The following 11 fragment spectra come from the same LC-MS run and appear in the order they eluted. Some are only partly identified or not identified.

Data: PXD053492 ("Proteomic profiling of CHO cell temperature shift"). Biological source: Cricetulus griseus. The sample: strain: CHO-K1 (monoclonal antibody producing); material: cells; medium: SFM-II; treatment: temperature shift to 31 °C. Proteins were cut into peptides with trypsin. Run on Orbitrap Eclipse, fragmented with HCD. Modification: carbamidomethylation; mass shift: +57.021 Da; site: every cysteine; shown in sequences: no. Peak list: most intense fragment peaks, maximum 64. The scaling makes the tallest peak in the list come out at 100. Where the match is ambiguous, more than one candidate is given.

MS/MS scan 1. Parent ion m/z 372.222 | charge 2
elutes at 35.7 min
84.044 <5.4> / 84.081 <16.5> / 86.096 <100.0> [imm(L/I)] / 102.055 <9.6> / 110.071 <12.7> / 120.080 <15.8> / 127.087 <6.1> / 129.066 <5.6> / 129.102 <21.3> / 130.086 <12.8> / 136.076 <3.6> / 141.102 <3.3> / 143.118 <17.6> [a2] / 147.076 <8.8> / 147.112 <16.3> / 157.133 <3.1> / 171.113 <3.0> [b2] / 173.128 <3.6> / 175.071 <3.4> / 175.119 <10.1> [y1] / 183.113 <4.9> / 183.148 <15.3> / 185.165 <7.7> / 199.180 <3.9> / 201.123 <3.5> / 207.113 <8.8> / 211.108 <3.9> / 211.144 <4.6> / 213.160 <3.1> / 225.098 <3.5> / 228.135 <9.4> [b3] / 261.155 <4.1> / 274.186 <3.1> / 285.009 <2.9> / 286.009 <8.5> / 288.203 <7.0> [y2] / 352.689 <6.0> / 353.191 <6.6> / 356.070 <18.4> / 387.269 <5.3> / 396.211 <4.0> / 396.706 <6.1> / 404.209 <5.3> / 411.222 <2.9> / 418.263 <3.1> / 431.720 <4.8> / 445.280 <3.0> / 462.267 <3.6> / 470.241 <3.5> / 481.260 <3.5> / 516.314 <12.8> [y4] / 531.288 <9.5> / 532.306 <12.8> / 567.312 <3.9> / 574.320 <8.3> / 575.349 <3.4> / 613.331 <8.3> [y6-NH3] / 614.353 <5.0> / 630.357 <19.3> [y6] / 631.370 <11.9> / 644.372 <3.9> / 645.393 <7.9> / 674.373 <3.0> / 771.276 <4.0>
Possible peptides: {"LGGDLLR": "tentative", "GVAEVLR": "speculative"}
More than one sequence is compatible with the scan.

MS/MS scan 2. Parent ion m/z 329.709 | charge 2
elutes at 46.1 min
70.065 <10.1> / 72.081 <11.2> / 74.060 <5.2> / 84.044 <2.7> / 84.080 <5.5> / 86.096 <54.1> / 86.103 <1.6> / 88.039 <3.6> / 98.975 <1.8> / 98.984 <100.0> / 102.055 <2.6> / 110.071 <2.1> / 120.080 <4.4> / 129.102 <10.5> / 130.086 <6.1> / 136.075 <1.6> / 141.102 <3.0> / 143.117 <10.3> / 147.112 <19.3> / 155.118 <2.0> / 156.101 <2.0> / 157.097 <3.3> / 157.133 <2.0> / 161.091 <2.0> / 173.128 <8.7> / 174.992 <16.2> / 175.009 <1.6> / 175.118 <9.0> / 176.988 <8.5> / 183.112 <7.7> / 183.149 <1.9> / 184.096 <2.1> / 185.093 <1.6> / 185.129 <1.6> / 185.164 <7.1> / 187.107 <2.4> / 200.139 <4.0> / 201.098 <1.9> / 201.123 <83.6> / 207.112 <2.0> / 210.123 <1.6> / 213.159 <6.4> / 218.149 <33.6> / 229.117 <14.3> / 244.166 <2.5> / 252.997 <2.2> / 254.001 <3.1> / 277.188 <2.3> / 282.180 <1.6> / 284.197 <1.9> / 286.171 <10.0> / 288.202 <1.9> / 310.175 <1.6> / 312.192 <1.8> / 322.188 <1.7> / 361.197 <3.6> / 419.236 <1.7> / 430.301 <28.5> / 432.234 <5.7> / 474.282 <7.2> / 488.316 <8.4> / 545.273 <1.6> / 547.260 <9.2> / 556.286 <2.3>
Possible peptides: unidentified

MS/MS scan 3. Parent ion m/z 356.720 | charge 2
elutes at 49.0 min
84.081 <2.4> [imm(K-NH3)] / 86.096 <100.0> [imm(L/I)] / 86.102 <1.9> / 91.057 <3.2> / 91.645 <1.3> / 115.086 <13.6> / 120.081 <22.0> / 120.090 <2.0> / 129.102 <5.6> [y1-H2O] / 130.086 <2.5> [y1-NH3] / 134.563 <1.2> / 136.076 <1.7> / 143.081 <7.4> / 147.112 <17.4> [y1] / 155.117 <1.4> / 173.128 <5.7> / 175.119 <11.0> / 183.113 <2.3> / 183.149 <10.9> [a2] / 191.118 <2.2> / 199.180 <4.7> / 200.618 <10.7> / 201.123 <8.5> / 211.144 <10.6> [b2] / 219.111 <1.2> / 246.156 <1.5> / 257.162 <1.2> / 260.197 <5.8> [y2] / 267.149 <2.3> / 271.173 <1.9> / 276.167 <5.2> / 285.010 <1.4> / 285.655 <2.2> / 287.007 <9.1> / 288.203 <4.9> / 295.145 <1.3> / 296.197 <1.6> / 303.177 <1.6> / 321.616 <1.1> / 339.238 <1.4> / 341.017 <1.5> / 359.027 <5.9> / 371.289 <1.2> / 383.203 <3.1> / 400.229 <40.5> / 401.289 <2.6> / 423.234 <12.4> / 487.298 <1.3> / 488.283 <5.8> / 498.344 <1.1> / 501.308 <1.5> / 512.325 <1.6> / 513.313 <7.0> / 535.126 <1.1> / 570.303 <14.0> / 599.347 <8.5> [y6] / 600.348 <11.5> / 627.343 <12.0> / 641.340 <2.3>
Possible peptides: {"LPNAGIK": "speculative"}

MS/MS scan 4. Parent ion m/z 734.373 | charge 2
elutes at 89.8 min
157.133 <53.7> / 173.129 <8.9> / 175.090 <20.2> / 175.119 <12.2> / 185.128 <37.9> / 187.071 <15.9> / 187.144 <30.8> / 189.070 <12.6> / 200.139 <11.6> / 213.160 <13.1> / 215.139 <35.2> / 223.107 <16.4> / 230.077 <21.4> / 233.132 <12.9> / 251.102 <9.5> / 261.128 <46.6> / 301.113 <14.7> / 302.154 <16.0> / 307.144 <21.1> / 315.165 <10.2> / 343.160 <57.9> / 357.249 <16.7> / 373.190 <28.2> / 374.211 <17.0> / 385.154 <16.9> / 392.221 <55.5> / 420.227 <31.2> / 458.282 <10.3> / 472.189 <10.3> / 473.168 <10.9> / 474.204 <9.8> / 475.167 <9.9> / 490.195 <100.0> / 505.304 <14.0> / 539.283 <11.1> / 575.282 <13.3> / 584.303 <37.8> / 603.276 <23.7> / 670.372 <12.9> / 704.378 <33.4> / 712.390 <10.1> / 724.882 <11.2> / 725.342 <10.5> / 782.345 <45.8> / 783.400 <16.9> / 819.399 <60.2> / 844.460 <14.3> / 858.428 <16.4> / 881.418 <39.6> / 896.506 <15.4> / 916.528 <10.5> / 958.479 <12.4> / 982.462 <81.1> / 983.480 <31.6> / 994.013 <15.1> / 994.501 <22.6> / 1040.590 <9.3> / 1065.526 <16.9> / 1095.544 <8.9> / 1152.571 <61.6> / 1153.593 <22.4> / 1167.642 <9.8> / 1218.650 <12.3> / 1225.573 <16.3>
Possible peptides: no peptide assigned

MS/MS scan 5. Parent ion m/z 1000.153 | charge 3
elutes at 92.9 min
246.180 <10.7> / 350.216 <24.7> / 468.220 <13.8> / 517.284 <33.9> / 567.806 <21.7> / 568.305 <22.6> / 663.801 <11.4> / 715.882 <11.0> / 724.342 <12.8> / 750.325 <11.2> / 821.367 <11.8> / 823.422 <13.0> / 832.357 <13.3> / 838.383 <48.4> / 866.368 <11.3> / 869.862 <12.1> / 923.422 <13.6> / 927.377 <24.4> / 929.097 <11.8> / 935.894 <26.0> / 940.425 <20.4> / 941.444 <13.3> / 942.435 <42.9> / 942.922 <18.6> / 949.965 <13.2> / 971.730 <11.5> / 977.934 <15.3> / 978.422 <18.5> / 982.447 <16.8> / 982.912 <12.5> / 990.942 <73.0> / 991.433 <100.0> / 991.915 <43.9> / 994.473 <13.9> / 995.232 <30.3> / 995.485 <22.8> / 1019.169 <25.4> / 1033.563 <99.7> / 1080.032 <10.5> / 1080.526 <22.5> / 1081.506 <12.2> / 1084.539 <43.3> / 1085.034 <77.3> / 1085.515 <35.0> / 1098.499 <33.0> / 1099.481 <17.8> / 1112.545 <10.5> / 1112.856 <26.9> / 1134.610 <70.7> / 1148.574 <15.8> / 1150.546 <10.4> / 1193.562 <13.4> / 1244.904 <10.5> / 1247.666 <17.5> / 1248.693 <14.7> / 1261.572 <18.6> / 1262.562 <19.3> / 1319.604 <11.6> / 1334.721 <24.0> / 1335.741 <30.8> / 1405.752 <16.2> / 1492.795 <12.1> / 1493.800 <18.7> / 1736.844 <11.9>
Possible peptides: not identified

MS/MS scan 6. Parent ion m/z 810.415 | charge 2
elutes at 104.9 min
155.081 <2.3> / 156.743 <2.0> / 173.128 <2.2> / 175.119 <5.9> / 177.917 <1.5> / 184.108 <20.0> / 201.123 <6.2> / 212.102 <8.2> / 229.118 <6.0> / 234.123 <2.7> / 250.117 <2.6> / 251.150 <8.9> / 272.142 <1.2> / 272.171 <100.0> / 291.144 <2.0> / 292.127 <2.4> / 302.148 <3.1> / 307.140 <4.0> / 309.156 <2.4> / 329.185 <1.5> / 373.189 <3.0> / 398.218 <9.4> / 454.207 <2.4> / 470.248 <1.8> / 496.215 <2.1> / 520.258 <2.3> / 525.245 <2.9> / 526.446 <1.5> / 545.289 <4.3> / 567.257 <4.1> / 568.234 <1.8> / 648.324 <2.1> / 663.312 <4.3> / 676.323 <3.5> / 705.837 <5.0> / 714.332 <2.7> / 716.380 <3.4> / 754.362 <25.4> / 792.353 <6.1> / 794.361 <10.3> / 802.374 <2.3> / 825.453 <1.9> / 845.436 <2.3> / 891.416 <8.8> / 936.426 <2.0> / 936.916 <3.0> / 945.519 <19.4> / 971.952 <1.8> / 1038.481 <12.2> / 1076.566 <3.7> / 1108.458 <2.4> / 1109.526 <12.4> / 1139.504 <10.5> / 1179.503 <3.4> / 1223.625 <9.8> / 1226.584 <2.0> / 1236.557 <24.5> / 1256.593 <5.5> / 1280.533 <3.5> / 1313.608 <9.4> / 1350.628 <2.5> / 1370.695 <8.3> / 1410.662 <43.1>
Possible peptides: not identified
Some peaks fit a peptide that may have been co-isolated: NPPGFAFVEFEDPR [z=2] - y1 175.119, b2 212.102, y2 272.171, b3 309.156, y5 663.312, y6 792.353, y7 891.416, y9 1109.526, y10 1256.593, y11 1313.608, y12 1410.662

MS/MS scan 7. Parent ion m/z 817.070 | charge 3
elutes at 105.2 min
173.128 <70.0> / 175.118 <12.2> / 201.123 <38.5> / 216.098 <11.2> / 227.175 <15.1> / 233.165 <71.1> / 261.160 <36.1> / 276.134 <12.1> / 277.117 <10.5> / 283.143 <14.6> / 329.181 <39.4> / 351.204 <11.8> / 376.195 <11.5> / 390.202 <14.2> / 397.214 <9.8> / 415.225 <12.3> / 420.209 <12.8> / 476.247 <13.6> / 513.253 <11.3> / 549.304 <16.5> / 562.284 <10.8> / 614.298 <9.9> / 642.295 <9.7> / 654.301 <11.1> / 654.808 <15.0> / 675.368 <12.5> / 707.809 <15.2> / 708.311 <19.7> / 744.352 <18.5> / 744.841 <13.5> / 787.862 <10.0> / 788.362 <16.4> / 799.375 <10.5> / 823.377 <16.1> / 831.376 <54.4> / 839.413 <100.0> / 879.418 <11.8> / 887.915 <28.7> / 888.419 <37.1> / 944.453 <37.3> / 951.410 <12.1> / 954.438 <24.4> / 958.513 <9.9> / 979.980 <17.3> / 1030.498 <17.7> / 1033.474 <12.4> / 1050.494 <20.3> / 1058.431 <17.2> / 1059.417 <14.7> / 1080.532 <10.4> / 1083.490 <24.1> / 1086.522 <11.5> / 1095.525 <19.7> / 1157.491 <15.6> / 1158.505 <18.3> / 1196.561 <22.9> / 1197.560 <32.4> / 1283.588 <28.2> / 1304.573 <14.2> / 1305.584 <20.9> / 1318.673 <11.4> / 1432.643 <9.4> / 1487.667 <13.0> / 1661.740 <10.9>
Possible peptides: unknown

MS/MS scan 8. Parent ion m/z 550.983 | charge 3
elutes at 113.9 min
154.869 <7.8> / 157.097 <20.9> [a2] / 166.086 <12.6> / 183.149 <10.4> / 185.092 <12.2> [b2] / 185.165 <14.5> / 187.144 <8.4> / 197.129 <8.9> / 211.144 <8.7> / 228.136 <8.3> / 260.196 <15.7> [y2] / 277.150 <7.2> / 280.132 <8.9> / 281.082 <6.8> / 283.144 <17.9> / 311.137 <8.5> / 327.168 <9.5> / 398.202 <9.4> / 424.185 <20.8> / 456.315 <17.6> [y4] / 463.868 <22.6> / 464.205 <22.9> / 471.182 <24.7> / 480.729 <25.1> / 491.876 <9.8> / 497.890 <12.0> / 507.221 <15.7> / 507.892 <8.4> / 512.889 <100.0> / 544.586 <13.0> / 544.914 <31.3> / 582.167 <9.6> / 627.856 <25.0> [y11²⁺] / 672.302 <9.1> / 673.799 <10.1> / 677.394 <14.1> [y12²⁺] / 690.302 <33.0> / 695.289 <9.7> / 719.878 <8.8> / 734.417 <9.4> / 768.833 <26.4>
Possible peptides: {"SPLVAAMQHFLPVLK": "fair"}

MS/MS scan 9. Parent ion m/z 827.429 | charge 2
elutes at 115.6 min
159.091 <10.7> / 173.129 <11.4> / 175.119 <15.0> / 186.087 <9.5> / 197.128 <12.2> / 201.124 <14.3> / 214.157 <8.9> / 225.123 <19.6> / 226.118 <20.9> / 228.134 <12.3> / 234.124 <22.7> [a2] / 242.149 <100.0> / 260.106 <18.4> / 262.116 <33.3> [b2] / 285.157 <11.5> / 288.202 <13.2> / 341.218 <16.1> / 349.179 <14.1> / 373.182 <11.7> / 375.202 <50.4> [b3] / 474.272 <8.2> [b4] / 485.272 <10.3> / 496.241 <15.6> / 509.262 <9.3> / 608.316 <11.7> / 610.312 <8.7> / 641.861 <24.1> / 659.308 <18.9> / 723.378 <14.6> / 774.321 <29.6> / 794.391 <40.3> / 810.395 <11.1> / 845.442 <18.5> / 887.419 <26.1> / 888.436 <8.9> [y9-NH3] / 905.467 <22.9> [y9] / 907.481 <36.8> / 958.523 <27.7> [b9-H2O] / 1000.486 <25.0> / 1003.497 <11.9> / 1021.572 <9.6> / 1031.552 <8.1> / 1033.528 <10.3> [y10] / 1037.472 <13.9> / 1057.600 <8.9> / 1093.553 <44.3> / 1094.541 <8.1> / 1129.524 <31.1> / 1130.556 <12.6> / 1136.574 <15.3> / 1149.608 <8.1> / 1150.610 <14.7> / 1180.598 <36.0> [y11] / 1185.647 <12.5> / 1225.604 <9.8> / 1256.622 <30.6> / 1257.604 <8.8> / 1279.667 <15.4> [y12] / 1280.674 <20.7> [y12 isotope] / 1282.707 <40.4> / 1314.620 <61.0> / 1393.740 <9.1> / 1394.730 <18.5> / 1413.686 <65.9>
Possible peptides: {"NFLVFQGAVESIAMK": "tentative"}

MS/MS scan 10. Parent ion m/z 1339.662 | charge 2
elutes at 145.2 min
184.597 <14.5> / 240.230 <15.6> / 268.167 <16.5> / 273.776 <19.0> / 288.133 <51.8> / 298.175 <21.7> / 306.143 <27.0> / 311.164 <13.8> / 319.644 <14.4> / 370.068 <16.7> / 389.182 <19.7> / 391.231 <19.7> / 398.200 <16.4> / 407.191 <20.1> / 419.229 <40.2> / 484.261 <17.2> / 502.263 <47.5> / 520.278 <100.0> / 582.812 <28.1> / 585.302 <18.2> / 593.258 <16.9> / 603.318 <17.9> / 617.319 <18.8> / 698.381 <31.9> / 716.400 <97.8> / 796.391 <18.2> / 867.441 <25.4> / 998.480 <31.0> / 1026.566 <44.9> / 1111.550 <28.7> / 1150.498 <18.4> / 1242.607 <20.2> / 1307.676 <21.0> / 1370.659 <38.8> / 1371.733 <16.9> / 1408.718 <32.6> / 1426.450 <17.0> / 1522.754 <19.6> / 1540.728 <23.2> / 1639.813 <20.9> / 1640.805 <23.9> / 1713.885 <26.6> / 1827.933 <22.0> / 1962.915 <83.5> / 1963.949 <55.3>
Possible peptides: none found

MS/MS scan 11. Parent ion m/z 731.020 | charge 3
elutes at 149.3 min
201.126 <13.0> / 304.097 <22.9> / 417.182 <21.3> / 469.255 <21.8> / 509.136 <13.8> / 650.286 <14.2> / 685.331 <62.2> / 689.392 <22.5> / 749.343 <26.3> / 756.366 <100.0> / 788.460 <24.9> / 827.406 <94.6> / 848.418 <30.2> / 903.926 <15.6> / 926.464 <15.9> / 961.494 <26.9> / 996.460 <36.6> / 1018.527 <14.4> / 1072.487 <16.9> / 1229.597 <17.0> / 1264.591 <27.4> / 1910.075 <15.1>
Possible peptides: no peptide assigned